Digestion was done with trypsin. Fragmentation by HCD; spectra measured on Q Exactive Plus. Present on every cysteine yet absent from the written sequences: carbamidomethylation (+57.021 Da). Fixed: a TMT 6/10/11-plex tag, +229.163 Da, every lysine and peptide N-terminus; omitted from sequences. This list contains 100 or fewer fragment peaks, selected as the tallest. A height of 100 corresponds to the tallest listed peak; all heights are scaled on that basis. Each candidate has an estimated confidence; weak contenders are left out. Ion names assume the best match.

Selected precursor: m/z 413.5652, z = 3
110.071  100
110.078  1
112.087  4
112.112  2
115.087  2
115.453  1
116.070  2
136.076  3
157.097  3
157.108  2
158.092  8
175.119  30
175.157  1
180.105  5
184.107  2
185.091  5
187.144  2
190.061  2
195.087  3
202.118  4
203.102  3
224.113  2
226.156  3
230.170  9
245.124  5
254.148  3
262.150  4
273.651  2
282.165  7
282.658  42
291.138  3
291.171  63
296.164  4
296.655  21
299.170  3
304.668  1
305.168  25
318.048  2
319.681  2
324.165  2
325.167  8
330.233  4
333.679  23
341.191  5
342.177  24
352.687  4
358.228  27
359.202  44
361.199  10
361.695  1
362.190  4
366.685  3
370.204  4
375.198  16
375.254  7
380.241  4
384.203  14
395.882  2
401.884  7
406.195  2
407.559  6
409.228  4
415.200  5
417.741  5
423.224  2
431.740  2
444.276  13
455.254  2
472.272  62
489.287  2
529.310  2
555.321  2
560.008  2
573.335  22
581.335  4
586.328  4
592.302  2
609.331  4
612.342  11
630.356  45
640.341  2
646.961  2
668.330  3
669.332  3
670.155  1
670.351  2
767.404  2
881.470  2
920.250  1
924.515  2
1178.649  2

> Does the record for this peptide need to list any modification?
No.

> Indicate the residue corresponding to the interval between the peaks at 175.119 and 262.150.
The separation is 87.031, consistent with serine (S) at residue mass 87.032.

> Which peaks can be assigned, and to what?
175.12 -> y1 +R; 262.15 -> y2 +S; 359.20 -> y3 +P; 180.11 -> y3++; 573.34 -> y5 +TL; 630.36 -> y6 +G; 358.23 -> b1 +Q; 472.27 -> b2 +N; 609.33 -> b3 +H; 305.17 -> b3++; 333.68 -> b4++ +G; 767.40 -> b5 +T; 384.20 -> b5++; 157.11 -> y1-H2O; 158.09 -> y1-NH3; 245.12 -> y2-NH3; 341.19 -> y3-H2O; 342.18 -> y3-NH3; 555.32 -> y5-H2O; 612.34 -> y6-H2O; 592.30 -> b3-NH3; 296.16 -> b3-H2O++; 296.66 -> b3-NH3++; 325.17 -> b4-NH3++; 375.20 -> b5-H2O++; 431.74 -> b6-H2O++; 330.23 -> a1; 444.28 -> a2; 581.34 -> a3; 407.56 -> prec-H2O+++; 157.10 -> PS-CO internal; 185.09 -> PS internal; 195.09 -> HG internal; 110.07 -> immonium H; 112.09 -> immonium R-NH3; 230.17 -> whole tag

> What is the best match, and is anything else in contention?
QNHGTLPSR, probability 99%

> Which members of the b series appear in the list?
b1, b2, b3, b4 and b5.

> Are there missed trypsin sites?
Zero missed sites.

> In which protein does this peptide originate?
Basement membrane-specific heparan sulfate proteoglycan core protein (HSPG2, A0A8V0Z3S9), residues 1791 to 1799; it is shared, with other genes numbering 1.

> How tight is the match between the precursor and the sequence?
The calculated m/z is 413.5650, so the error is +0.6 ppm.